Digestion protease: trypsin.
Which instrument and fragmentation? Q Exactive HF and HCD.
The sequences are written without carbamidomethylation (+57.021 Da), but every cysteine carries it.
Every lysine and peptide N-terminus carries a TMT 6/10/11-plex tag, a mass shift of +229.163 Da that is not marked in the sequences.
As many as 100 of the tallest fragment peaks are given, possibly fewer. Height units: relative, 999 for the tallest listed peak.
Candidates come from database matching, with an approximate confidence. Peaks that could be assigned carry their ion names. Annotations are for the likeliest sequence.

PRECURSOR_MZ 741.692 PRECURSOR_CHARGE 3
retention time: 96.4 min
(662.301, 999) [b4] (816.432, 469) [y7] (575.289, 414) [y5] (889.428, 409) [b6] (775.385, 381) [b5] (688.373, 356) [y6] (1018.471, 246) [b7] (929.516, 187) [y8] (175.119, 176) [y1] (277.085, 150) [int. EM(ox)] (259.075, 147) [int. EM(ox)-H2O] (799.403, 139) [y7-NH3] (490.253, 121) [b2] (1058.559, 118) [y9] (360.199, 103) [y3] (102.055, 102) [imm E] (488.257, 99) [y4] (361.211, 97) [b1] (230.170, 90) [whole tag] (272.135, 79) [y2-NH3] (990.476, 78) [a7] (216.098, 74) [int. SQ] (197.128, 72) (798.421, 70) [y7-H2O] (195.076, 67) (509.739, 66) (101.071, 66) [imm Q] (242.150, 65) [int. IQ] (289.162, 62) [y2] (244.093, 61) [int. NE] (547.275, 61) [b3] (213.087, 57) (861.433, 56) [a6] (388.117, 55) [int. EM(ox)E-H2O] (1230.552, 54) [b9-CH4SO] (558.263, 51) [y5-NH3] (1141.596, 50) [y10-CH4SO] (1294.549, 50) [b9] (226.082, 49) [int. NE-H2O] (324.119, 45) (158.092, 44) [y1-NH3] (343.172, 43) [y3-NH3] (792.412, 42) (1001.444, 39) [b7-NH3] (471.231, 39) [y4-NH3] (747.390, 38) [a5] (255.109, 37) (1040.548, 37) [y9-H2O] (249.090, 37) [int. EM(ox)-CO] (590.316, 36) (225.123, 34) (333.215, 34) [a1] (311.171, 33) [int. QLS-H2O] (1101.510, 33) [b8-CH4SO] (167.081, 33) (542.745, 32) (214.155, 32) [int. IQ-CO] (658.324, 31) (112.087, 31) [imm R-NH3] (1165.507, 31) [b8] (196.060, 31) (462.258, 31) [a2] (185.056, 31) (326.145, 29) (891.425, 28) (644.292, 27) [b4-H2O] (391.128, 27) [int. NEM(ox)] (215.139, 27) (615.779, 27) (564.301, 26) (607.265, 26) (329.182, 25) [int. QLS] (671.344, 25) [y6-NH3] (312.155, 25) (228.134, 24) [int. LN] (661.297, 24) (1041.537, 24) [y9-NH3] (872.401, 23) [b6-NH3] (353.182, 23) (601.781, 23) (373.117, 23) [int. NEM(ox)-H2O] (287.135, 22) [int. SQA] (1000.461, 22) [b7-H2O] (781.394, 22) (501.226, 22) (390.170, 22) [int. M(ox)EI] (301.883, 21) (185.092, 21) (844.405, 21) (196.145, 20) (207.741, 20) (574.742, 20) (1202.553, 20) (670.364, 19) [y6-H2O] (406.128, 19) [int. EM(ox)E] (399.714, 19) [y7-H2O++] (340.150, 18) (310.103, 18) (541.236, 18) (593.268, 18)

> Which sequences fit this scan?
1) MEGDLNEM(ox)EIQLSQANR: 99%

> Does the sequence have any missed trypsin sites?
It has none.

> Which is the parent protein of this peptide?
Myosin-6 (Myh6, Q02566), residues 1620 to 1636; number of other genes with the same peptide: 1.

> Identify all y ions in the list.
y1, y2, y3, y4, y5, y6, y7, y8 and y9.